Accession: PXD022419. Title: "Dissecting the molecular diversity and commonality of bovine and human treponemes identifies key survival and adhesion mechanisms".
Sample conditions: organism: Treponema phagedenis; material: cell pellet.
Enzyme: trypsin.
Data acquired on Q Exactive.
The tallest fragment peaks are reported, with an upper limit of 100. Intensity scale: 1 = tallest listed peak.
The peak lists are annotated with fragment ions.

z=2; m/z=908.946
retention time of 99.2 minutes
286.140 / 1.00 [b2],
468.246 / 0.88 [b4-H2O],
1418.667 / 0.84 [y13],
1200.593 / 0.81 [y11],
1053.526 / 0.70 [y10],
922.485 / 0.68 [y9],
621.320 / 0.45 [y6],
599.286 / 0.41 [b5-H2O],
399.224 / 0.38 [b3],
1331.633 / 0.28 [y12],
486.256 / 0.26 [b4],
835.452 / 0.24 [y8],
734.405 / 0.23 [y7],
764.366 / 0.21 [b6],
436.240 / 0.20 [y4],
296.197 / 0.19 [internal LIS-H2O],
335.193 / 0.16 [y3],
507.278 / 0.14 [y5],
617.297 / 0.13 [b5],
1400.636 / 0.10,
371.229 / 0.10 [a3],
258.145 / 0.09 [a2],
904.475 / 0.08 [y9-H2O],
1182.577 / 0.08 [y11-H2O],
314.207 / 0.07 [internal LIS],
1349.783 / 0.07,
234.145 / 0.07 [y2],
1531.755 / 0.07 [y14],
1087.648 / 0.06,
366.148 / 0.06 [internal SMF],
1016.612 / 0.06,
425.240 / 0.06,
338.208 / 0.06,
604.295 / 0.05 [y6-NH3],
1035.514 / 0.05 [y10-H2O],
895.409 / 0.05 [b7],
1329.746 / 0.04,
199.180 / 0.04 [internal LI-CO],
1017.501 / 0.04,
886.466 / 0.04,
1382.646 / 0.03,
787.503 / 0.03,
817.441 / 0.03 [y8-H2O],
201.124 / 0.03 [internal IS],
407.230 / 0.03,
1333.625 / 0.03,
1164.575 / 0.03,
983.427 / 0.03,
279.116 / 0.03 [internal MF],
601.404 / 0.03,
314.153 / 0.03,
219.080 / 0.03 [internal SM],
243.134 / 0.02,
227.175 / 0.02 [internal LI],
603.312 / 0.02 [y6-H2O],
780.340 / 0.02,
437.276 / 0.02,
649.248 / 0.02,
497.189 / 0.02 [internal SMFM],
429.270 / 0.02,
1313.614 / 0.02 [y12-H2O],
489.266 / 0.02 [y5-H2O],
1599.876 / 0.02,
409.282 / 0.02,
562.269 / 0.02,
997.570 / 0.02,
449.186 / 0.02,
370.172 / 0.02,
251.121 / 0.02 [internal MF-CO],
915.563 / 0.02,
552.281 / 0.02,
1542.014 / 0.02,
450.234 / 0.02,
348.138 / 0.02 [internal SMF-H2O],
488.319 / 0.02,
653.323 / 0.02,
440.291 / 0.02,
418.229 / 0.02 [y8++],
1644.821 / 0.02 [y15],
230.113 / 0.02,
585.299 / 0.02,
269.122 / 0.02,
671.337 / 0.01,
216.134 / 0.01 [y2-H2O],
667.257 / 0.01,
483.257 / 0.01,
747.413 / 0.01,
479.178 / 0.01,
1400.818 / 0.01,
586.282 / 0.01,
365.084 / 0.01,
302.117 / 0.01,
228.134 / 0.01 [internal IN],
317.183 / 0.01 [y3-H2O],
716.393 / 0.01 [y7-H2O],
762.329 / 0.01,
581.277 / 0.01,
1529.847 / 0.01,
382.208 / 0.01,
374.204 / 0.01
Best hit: (+43.01)-ELISMFMSTINATTSK
Reliability: 0.90
Alternatives: none close
PTMs: carbamylation on the N-terminus
Intensity explained: 87%
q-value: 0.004
Measured neutral mass: 1815.877 Da
Order not fixed by the main ion series: S15-K16